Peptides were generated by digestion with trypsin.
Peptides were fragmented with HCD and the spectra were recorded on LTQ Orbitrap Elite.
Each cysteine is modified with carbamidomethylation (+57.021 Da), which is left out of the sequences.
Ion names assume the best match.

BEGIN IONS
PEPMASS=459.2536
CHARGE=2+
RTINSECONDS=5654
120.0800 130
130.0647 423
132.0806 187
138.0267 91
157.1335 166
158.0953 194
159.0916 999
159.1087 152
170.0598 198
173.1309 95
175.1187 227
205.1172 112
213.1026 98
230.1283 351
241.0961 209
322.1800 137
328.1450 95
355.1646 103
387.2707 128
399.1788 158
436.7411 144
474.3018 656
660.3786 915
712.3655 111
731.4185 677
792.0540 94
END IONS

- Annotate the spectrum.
  imm. W at 159.0916 | y(5)+ at 660.3786 | y(6)+ at 731.4185 | y(4)+ at 474.3018 | a(2)+ at 230.1283 | y(1)+ at 175.1187 | y(5)-NH3++ at 322.1800 | y(3)+ at 387.2707

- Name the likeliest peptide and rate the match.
  WAWSVLR
Match confidence: 0.99

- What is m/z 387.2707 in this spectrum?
  m/z 387.2707: y(3)+, the last 3 residues (VLR), charge 1+.

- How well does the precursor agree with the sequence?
  Since the calculated m/z is 459.2532, the error works out to +0.8 ppm.